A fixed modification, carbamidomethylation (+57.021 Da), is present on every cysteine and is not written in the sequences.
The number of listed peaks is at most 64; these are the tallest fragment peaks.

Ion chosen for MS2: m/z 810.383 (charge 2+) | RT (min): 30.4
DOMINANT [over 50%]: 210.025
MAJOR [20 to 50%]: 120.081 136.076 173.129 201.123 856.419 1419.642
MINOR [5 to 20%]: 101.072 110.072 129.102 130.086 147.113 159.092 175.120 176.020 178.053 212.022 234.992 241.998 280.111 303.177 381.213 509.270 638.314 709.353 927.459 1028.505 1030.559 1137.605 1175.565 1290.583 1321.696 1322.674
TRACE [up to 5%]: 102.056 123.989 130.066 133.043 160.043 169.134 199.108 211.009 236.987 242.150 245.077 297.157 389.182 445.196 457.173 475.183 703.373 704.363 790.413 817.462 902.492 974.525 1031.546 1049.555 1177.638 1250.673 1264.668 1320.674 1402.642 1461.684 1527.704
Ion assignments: imm(E) (102.056), imm(F) (120.081), y1-H2O (129.102), y1-NH3 (130.086), imm(Y) (136.076), y1 (147.113), a2 (173.129), b2 (201.123), ED internal (245.077), y3 (381.213), b4 (445.196), y5 (509.270), y6 (638.314), y7 (709.353), y8 (856.419), y9 (927.459), y10 (1028.505), y11 (1175.565), y13 (1419.642)
Interpretation: TVEDFTAFAEGAYAK
Posterior probability: 99%
Mods: none | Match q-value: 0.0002 | Taxon: Acanthamoeba castellanii | Observed mass: 1618.751 Da

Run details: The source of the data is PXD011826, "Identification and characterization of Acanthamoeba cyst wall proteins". The sample derives from Acanthamoeba castellanii str. Neff. Recorded for this sample: strain: Neff; material: purified mature cyst walls. The digest was prepared with trypsin.